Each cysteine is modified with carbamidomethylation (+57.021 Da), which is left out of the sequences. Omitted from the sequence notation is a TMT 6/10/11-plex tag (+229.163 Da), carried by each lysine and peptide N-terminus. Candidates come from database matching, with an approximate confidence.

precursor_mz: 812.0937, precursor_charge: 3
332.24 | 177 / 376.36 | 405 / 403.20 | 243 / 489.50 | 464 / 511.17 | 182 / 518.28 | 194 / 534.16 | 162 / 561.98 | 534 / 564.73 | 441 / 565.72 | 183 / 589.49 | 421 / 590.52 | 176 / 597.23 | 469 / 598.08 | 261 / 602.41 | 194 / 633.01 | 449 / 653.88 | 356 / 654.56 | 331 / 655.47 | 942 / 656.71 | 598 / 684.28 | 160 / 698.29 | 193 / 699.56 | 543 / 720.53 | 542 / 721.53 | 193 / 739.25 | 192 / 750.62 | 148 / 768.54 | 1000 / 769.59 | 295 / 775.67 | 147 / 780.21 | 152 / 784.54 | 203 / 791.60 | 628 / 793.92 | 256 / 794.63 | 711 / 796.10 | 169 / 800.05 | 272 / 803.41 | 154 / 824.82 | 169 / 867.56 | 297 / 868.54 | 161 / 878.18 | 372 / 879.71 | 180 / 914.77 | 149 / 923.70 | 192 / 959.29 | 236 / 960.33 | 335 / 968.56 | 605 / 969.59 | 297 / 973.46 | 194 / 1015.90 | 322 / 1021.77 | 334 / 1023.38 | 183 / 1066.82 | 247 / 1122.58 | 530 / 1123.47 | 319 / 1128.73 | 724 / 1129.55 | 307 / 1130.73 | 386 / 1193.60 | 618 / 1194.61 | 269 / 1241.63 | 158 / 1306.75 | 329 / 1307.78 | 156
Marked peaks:
| m/z | ion |
|---|---|
| 518.28 | y4 |
| 655.47 | y5 +H |
| 768.54 | y6 +L |
| 867.56 | y7 +V |
| 968.56 | y8 +T |
| 1128.73 | y9 +C |
| 564.73 | y9(2+) |
| 1241.63 | y10 +L |
| 923.70 | y16(2+) |
| 973.46 | y17(2+) +V |
| 589.49 | b3 +FLV |
| 720.53 | b4 +M |
| 791.60 | b5 +A |
| 1122.58 | b8 +SED |
| 1193.60 | b9 +A |
| 597.23 | b9(2+) |
| 1306.75 | b10 +L |
| 653.88 | b10(2+) |
| 784.54 | b12(2+) +CT |
| 959.29 | b15(2+) +VLH |
| 1015.90 | b16(2+) +L |
| 1130.73 | b18(2+) +TE |
| 775.67 | b12-H2O(2+) |
| 590.52 | b3 iso1 |
| 721.53 | b4 iso1 |
| 769.59 | y6 iso1 |
| 868.54 | y7 iso1 |
| 969.59 | y8 iso1 |
| 1123.47 | b8 iso1 |
| 1129.55 | y9 iso1 |
| 1194.61 | b9 iso1 |
| 1307.78 | b10 iso1 |
Potential peptides:
1) FLVMASEDALCTVLHLTER, probability 0.99
Theoretical neutral mass: 2433.2599 Da
Intensity explained: 57%
Protein match: Stalled ribosome sensor GCN1 (GCN1, Q92616)

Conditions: The origin of the sample is Homo sapiens. Proteins were cut into peptides with trypsin. The measurements used Orbitrap Fusion Lumos as the mass spectrometer and CID for fragmentation. The fragment scans are low resolution (about ±0.5 m/z).